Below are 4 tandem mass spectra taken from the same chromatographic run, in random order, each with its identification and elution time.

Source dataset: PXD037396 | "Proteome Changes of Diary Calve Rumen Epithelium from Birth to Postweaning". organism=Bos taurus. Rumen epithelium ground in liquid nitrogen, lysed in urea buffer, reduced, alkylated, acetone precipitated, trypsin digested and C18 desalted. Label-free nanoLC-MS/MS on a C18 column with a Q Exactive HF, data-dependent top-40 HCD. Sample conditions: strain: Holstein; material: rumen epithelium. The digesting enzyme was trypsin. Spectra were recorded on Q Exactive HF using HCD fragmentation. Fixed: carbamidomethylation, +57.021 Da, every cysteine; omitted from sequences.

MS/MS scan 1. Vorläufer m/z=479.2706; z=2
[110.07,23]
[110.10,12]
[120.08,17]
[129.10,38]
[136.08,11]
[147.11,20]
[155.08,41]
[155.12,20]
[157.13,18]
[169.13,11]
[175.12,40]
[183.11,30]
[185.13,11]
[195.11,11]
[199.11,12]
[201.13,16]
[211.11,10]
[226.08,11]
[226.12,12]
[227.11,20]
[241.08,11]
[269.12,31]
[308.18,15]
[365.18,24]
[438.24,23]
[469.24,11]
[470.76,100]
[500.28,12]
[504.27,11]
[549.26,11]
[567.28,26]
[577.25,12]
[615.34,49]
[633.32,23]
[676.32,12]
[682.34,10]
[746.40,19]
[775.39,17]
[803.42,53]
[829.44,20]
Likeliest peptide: [+26.0157]-KGIEESLR
How sure: 85%
Fragment ions:
155.12,b1
175.12,y1
195.11,b2-NH3
470.76,parent-NH3^2
504.27,y4
633.32,y5
746.40,y6
803.42,y7
Retention time: 15.3 min

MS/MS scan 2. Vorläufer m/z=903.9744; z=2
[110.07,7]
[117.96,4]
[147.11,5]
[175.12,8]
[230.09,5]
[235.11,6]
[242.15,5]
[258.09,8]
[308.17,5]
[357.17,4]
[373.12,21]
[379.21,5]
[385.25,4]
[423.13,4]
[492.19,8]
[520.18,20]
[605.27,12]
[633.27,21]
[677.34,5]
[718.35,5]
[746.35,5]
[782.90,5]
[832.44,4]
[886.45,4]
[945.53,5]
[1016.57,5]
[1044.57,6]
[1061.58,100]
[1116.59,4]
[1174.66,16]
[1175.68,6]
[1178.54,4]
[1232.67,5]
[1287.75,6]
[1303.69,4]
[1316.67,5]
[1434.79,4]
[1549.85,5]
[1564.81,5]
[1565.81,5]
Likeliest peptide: PCDFLIPVQSQHPIR
How sure: 99%
Fragment ions:
110.07,imm. H
175.12,y1
230.09,a2
258.09,b2
373.12,b3
423.13,internal CDF
492.19,a4
520.18,b4
605.27,a5
633.27,b5
677.34,internal PVQSQH
718.35,a6
746.35,b6
1061.58,y9
1174.66,y10
1287.75,y11
1549.85,y13
Retention time: 50.2 min

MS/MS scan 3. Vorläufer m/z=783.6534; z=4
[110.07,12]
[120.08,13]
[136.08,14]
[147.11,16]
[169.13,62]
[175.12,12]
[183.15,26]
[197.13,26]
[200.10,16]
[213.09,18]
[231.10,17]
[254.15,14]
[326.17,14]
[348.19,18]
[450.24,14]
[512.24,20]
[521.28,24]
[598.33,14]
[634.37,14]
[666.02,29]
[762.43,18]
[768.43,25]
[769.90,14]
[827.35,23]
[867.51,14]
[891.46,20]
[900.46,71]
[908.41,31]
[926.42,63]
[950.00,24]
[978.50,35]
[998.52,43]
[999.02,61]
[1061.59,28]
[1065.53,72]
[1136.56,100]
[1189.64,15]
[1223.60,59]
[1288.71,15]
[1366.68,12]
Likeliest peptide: SSGELDHTVPLPVGGFSYVQGHVGLHLSNK
How sure: 99%
Fragment ions:
110.07,imm. H
120.08,imm. F
136.08,imm. Y
147.11,y1
169.13,internal VP-CO
197.13,internal VP
254.15,internal PVG
348.19,y3
512.24,b10^2
598.33,y5
666.02,y19^3
768.43,y7
769.90,y14^2
827.35,b8
867.51,y8
891.46,y17-H2O^2
900.46,y17^2
908.41,b9-H2O
926.42,b9
950.00,y18^2
998.52,y19^2
999.02,y19^2 iso1
1061.59,y10
1136.56,b11
1189.64,y11
1288.71,y12
Retention time: 48.1 min

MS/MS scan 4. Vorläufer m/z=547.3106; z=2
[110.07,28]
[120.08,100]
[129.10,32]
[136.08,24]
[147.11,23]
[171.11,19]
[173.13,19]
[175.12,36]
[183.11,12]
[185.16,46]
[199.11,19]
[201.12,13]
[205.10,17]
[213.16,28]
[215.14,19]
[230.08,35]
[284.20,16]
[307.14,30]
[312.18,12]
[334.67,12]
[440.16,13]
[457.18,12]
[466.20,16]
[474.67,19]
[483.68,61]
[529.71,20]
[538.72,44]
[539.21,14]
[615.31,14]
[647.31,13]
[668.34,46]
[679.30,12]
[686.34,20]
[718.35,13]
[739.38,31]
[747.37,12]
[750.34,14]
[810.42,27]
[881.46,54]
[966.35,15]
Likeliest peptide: VLAAAGGLEHR
How sure: 99%
Fragment ions:
110.07,imm. H
175.12,y1
185.16,a2
213.16,b2
284.20,b3
312.18,y2
668.34,y6
739.38,y7
810.42,y8
881.46,y9
Retention time: 25.3 min